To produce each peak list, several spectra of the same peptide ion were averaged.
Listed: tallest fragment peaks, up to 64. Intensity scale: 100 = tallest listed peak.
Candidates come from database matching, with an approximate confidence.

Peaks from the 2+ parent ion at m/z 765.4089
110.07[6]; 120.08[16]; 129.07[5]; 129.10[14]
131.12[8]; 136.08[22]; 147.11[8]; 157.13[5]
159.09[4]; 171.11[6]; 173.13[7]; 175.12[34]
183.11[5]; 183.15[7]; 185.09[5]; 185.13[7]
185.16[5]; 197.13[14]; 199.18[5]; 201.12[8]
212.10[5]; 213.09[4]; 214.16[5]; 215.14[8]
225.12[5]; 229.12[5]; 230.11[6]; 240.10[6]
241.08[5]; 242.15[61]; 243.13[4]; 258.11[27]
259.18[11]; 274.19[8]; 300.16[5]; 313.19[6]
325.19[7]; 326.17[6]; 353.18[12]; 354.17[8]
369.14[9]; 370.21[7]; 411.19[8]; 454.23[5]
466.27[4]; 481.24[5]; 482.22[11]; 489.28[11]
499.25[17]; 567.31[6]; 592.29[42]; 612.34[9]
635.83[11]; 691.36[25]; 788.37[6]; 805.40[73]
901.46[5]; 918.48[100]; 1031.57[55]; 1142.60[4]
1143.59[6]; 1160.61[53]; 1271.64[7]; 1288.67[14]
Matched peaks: b2 at 129.07; internal-AL-28 at 157.13; y1 at 175.12; internal-AL at 185.13; a3 at 214.16; internal-EI-28 at 215.14; internal-EI-18 at 225.12; internal-QE-28 at 230.11; internal-QE-18 at 240.10; b3 at 242.15; internal-EI at 243.13; internal-QE at 258.11; y2 at 274.19; internal-ALQ at 313.19; b4-17 at 353.18; b4 at 370.21; b5-18 at 481.24; b5-17 at 482.22; y4 at 489.28; b5 at 499.25; y5 at 592.29; b6 at 612.34; y11-18^2+ at 635.83; y6 at 691.36; y7-17 at 788.37; y7 at 805.40; y8-17 at 901.46; y8 at 918.48; y9 at 1031.57; y10-18 at 1142.60; y10-17 at 1143.59; y10 at 1160.61; y11-17 at 1271.64; y11 at 1288.67
Peptide matches:
#1 GALQEILNVCSQVR (99%)
Modifications: none | Backbone bonds with an ion: 11 of 13 | Organism: Escherichia coli

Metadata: Organism(s): Escherichia coli. The fragmentation method was HCD.